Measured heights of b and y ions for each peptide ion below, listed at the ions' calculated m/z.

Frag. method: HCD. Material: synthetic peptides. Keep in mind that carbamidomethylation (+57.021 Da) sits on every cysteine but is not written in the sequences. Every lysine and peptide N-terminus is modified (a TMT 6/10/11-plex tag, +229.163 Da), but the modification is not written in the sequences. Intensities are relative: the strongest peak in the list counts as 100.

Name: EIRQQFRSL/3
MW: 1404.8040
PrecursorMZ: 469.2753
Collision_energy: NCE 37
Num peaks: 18
132.102 18 y1
219.134 21 y2
314.703 32 b3(2+)
359.213 100 b1
375.235 12 y3
378.732 14 b4(2+)
442.761 42 b5(2+)
467.764 57 y7(2+)
472.297 40 b2
516.295 26 b6(2+)
522.303 30 y4
524.307 61 y8(2+)
594.346 2 b7(2+)
628.398 7 b3
650.362 19 y5
756.457 1 b4
778.421 15 y6
1031.583 2 b6

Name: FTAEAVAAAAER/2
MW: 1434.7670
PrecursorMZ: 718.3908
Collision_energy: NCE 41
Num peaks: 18
175.119 100 y1
304.162 6 y2
375.199 11 y3
377.239 29 b1
446.236 7 y4
478.286 14 b2
549.323 12 b3
588.310 7 y6
678.366 33 b4
687.378 11 y7
749.403 40 b5
758.416 13 y8
848.472 13 b6
887.458 3 y9
919.509 5 b7
958.495 5 y10
1059.543 7 y11
1261.663 3 b11

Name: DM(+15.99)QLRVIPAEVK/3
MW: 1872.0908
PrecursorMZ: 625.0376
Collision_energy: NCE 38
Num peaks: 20
345.197 37 b1
376.276 49 y1
386.742 27 y5(2+)
443.284 2 y6(2+)
445.242 18 b5(2+)
475.344 42 y2
492.233 3 b2
494.776 5 b6(2+)
551.318 8 b7(2+)
570.869 3 y8(2+)
627.411 10 y9(2+)
635.363 3 b9(2+)
675.424 21 y4
691.440 20 y10(2+)
699.884 6 b10(2+)
749.418 3 b11(2+)
764.958 6 y11(2+)
772.477 100 y5
885.561 12 y6
984.629 7 y7

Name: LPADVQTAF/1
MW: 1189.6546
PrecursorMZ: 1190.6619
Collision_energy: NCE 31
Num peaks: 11
166.086 2 y1
343.254 64 b1
440.307 6 b2
466.230 4 y4
511.344 10 b3
626.371 100 b4
725.440 31 b5
848.415 17 y8
853.498 38 b6
954.546 24 b7
1025.583 17 b8

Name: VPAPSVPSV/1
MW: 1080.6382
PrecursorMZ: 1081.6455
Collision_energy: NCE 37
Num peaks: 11
205.118 4 y2
302.171 44 y3
329.239 100 b1
401.239 4 y4
426.291 15 b2
497.328 29 b3
585.324 5 y6
594.381 1 b4
681.413 22 b5
753.414 2 y8
780.482 7 b6